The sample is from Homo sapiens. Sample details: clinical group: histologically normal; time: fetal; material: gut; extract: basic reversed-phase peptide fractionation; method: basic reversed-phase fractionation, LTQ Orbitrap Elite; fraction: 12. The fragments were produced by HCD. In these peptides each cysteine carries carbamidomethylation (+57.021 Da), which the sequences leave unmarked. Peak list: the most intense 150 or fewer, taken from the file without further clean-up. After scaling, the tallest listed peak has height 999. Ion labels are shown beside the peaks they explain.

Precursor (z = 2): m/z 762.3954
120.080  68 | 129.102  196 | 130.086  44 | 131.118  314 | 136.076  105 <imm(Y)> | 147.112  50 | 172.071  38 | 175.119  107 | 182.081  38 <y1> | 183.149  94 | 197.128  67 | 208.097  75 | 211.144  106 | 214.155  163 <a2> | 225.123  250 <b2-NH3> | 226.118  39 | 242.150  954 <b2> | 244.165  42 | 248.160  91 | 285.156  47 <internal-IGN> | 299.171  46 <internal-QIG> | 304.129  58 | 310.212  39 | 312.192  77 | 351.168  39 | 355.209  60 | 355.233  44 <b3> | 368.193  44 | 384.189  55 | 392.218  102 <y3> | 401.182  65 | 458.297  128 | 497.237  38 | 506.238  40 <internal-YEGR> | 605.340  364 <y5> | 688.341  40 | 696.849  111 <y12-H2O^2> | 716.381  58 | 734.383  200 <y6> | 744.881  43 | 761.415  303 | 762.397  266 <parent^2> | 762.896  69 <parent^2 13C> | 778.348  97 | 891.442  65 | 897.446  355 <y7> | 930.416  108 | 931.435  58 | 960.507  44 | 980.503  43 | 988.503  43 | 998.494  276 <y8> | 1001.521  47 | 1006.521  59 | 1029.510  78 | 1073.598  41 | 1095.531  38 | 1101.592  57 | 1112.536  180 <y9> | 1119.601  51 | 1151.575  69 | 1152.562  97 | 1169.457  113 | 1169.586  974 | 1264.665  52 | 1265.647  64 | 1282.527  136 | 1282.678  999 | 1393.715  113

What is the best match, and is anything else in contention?
IQIGNTYEGRPIY - secure, 99%

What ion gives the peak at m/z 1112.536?
Peak m/z 1112.536 -> y9: the last 9 residues (NTYEGRPIY), charge 1+.

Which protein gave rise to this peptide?
Carboxypeptidase A1 (CPA1, P15085), residues 146 to 158.

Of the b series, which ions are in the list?
b2 and b3.

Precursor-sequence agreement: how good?
The calculated m/z is 762.3963, so the error is -1.1 ppm.